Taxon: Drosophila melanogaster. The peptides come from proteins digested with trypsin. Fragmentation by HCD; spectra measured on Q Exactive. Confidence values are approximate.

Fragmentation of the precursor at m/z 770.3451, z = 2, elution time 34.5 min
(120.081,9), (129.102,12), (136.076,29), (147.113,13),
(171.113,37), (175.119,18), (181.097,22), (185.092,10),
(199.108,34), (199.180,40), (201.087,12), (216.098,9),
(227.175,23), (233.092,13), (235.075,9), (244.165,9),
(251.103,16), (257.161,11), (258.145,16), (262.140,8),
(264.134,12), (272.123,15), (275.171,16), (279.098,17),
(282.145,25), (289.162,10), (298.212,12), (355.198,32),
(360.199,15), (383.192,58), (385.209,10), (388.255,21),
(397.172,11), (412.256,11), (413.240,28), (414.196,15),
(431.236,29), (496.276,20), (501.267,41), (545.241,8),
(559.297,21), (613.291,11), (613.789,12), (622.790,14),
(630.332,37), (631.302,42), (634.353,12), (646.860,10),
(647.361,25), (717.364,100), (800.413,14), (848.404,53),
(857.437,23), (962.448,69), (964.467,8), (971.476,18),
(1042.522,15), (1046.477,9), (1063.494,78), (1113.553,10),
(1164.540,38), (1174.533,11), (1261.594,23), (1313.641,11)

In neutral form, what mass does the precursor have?
Applying (m/z − 1.00728) × 2 yields 1538.676 Da.

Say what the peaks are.
136.076 [Imm-Y], 171.113 [PT-CO internal], 175.119 [y1], 181.097 [PT-H2O internal], 199.108 [PT internal], 216.098 [TN internal], 251.103 [a2], 279.098 [b2], 289.162 [y2], 360.199 [y3], 414.196 [PTTN internal], 431.236 [y4], 545.241 [PTTNM internal], 559.297 [y5], 622.790 [y12-NH3²⁺], 630.332 [y6], 631.302 [y12²⁺], 717.364 [y7], 848.404 [y8], 962.448 [y9], 1046.477 [y10-NH3], 1063.494 [y10], 1164.540 [y11], 1261.594 [y12]

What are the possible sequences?
1) YDPTTNMSAQAANR (0.99)

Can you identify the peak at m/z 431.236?
Peak at m/z 431.236, assigned y4: the last 4 residues (AANR), charge 1+.

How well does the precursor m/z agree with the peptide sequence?
Referenced to the computed m/z of 770.3465, the error is -1.8 ppm.

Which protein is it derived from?
Serine/threonine-protein kinase RIO1 (RIOK1, Q9VTL5), residues 147 to 160.